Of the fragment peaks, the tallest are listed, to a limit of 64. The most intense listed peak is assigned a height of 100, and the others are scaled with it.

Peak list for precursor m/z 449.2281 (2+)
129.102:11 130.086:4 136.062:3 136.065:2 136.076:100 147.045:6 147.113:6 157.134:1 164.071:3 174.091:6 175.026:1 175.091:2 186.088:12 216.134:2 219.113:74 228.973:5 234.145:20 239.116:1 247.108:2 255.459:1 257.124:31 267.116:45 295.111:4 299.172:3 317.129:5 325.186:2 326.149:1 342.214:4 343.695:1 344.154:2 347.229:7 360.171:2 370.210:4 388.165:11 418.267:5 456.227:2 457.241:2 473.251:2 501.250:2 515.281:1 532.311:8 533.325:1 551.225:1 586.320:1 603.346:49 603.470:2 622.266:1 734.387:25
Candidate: YMANAISK, 99%
Mass error: -1.0 ppm
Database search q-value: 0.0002
Neutral mass: 896.442 Da
Residues the ladder does not order: none
Annotation: {"129.102": "y1-H2O", "130.086": "y1-NH3", "136.076": "imm Y", "147.113": "y1", "186.088": "int AN", "216.134": "y2-H2O", "234.145": "y2", "257.124": "int ANA", "267.116": "a2", "295.111": "b2", "299.172": "int NAI", "317.129": "int MAN", "347.229": "y3", "370.210": "int ANAI", "388.165": "int MANA", "418.267": "y4", "515.281": "y5-NH3", "532.311": "y5", "551.225": "b5", "586.320": "y6-NH3", "603.346": "y6", "734.387": "y7"}

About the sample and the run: Sample conditions: organism: Metallosphaera javensis; material: whole cells; treatment: none (host monoculture). Peptides were produced with trypsin as the protease. Data were collected with HCD fragmentation on Orbitrap Exploris 480.